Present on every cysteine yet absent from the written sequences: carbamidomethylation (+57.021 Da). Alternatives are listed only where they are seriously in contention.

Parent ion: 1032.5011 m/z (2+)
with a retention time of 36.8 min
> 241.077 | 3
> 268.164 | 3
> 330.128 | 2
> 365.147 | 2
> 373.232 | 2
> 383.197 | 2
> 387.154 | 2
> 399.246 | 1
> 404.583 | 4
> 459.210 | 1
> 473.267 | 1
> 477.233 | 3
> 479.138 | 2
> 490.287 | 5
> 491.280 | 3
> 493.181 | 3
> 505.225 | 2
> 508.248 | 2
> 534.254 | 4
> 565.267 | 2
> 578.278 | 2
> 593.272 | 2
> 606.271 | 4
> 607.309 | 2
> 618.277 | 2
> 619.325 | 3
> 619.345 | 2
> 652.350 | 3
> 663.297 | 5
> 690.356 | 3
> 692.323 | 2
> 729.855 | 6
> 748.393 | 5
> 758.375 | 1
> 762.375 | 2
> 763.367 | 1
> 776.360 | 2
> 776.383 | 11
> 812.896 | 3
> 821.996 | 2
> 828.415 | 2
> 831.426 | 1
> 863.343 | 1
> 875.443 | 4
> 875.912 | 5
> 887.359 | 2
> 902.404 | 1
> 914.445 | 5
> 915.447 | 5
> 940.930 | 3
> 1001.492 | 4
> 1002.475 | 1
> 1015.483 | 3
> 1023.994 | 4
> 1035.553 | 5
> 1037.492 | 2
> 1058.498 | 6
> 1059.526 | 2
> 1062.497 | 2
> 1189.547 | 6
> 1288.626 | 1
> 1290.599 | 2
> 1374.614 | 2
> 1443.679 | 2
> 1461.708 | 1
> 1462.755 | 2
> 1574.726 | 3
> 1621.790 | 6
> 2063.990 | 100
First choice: LAEEYGIVMGSSHAEAMLR
Confidence in the match: 0.99
Mods: none | Mass error: +2.9 ppm | Share of listed intensity explained: 65% | Source protein: Family 67 glycosyl hydrolase protein (CCNA_00578, A0A0H3C783)
Fragment ions: y4 490.287 | y5 619.325 | y6 690.356 | y8 914.445 | y9 1001.492 | y10 1058.498 | y11 1189.547 | y12 1288.626 | y14^2 729.855 | y15 1621.790 | y16^2 875.912 | b5 606.271 | b6 663.297 | b7 776.383 | b8 875.443 | b13 1374.614 | b15 1574.726 | b7-H2O 758.375 | a5 578.278 | parent-NH3^2 1023.994 | parent 2063.990 | AEE internal 330.128 | y8 13C 915.447

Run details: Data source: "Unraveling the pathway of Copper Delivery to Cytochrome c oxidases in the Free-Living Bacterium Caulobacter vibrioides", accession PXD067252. Sample: Caulobacter vibrioides NA1000. The sample: strain: NA1000; material: whole cells. Digest: trypsin. MS used: timsTOF Pro.